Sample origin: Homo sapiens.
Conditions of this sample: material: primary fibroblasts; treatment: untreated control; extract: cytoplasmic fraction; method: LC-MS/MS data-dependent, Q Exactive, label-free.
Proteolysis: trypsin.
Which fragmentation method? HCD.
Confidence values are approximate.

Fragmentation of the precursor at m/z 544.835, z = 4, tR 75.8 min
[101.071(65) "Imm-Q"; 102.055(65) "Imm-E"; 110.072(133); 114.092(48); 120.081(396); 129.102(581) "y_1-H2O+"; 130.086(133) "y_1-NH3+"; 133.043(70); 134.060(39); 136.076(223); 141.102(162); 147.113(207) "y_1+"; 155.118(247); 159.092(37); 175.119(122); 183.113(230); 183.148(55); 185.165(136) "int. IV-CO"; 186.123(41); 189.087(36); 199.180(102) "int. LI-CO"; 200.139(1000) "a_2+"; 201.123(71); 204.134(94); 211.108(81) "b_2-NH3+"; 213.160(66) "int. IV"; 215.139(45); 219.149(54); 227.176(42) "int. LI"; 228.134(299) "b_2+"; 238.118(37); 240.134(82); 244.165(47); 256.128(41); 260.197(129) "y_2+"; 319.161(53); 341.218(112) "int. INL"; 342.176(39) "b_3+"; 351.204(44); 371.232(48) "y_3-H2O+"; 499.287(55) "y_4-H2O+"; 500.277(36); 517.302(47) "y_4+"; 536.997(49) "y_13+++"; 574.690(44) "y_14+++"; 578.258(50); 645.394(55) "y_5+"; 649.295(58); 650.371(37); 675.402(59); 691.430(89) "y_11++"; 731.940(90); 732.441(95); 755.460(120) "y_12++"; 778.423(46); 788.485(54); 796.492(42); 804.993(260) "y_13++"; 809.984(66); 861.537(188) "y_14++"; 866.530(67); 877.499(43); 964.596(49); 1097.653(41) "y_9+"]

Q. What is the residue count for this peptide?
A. 18 residues long.

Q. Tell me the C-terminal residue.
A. Lysine, i.e. K.

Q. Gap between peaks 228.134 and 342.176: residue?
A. Here the gap is 114.042, a match for asparagine (N) with its residue mass of 114.043.

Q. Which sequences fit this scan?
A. {"NINLIVQKRPEILKQEIK": "almost certain"}

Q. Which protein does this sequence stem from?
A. AP-2 complex subunit beta (AP2B1, P63010), residues 305 to 322.